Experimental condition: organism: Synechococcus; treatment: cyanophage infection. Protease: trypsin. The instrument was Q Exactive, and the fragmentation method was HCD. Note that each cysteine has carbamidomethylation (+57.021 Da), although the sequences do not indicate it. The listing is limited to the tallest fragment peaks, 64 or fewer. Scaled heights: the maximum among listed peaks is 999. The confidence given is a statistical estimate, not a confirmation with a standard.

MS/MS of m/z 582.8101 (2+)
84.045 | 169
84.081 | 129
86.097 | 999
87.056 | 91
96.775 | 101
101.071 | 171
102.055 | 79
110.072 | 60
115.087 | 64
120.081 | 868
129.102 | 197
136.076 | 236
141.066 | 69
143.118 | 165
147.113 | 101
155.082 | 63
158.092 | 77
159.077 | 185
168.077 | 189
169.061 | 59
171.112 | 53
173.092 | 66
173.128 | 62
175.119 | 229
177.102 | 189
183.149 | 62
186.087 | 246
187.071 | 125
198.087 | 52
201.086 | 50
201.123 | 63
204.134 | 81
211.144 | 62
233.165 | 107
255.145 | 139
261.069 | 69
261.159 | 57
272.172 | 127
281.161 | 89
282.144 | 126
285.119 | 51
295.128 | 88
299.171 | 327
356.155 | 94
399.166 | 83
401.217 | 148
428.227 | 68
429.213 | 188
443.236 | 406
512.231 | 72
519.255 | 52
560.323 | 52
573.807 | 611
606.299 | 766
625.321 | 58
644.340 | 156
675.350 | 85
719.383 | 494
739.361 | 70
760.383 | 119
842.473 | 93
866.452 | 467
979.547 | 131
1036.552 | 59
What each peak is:
| m/z | ion |
|---|---|
| 175.119 | y1+ +R |
| 272.172 | y2+ +P |
| 443.236 | y4+ +GN |
| 606.299 | y5+ +Y |
| 719.383 | y6+ +L |
| 866.452 | y7+ +F |
| 1036.552 | y9+ +GL |
| 186.087 | b2+ +QG |
| 299.171 | b3+ +L |
| 255.145 | y2-NH3+ |
| 168.077 | b2-H2O+ |
| 169.061 | b2-NH3+ |
| 281.161 | b3-H2O+ |
| 282.144 | b3-NH3+ |
| 428.227 | b4-H2O+ |
| 429.213 | b4-NH3+ |
| 101.071 | a1+ |
| 158.092 | a2+ |
| 573.807 | parent-H2O++ |
| 143.118 | int. GL-CO |
| 171.112 | int. GL |
| 233.165 | int. LF-CO |
| 261.159 | int. LF |
| 84.045 | imm. Q-NH3 |
| 86.097 | imm. L/I |
| 87.056 | imm. N |
| 120.081 | imm. F |
| 136.076 | imm. Y |
Leading candidate: QGLFLYGNPR
Assignment confidence: 0.99
Not ruled out: none in contention
Modifications: none
Molecular formula: C54H81N15O14
Explained intensity: 70%
Bond coverage: 8 of 9
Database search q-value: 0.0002
Residues whose order the peaks leave open: G7-N8